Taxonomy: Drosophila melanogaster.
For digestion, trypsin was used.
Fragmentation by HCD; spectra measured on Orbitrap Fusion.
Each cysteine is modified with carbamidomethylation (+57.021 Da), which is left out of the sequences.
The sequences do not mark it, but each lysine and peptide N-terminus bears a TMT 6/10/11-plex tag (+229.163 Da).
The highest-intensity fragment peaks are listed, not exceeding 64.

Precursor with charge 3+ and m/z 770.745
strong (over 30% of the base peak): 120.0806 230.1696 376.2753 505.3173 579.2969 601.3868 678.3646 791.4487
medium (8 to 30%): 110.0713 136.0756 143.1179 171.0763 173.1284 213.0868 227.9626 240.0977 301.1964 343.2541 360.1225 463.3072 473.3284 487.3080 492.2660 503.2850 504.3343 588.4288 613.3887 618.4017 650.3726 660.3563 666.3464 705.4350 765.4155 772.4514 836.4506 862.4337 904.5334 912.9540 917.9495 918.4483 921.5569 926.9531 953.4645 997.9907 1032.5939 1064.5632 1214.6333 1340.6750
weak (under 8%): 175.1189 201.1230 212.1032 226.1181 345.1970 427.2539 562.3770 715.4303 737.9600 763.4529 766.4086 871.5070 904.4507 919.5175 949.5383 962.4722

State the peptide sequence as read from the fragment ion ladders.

For the precursor at m/z 770.745 in charge state 3+, the neutral mass is 2309.213 Da.

With water plus a proton (19.018) as the starting point, the y ladder from the C-terminus reads:
y1 376.2753: +357.2575 = K(+229.16)
y2 504.3343: +128.0590 = Q
y3 601.3868: +97.0525 = P
y4 715.4303: +114.0435 = N
y5 772.4514: +57.0211 = G
y6 919.5175: +147.0661 = F
Last y ion to MH+: 1390.70 = a stretch of undetermined residues

b ladder, starting at 1.007 for a proton, read from the N-terminus:
b1 345.1970: +344.1897 = D with the terminal +229.16
b2 492.2660: +147.0690 = F
b3 579.2969: +87.0309 = S
b4 678.3646: +99.0677 = V
b5 791.4487: +113.0841 = L/I
b6 904.5334: +113.0847 = L/I
b7 1032.5939: +128.0605 = Q

From b 1032.5939, y 919.5175 and the neutral mass: 359.12 = a stretch of undetermined residues

Sequence with mass gaps: DFSVLLQ<359.12>FGNPQK. Any L could be I.

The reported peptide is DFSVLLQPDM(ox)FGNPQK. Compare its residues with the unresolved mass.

The gap of 359.12 is PDM(ox), calculated 359.115.
Whole peptide: calculated 2309.213 Da, measured 2309.213.

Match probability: 99%
Fragment ions:
mz,ion
120.0806,immonium F
212.1032,int NP
213.0868,int PD
226.1181,int QP
230.1696,intact tag
301.1964,y3 2+
345.1970,b1
360.1225,int PDM(ox)
376.2753,y1
487.3080,y2-NH3
492.2660,b2
504.3343,y2
579.2969,b3
601.3868,y3
650.3726,a4
660.3563,b4-H2O
678.3646,b4
715.4303,y4
763.4529,a5
772.4514,y5
791.4487,b5
904.5334,b6
919.5175,y6
1032.5939,b7
1214.6333,y9-CH4SO